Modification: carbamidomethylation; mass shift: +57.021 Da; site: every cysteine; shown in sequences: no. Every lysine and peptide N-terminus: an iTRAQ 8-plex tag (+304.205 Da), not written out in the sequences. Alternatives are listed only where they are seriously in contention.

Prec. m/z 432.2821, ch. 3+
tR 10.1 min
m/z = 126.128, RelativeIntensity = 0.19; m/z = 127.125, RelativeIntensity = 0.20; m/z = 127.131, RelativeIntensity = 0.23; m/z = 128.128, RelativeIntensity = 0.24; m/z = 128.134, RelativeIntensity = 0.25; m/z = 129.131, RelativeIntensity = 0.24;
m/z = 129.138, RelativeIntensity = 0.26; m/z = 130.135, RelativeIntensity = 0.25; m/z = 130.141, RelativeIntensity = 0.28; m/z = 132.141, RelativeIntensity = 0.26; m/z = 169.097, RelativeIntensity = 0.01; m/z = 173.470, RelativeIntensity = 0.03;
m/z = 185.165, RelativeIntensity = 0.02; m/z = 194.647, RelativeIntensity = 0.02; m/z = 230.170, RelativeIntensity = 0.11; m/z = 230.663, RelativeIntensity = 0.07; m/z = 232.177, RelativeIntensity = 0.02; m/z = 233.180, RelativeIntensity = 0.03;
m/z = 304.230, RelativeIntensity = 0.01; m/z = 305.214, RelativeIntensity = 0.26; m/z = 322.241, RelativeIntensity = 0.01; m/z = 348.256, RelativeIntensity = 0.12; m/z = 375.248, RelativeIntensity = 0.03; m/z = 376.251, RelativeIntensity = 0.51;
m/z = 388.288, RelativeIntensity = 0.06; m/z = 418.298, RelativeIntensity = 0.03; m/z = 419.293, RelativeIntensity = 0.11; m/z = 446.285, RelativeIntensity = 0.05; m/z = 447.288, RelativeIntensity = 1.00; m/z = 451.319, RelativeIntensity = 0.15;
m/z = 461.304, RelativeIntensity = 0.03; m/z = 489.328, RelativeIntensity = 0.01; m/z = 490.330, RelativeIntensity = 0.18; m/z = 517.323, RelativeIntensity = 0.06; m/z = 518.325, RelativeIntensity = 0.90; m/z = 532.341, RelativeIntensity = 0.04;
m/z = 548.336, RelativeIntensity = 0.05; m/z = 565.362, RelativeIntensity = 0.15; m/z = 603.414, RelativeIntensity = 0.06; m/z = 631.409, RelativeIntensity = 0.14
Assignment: AAALVNK (99%)
PTMs: only the fixed ones | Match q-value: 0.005 | Source protein: Plasma membrane ATPase 1 (PMA1, P05030) | Protein positions: 272-278 | Organism: Saccharomyces cerevisiae | Residues whose order the peaks leave open: none
What each peak is:
- y1, 451.319
- y2, 565.362
- b1, 376.251
- b2, 447.288
- b3, 518.325
- b4, 631.409
- y2-NH3, 548.336
- a1, 348.256
- a2, 419.293
- a3, 490.330
- a4, 603.414
- cleaved tag, 305.214

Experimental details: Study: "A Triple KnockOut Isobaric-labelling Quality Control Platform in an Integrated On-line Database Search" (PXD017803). The sample under study is from Saccharomyces cerevisiae. Enzyme: trypsin. Acquired with HCD fragmentation.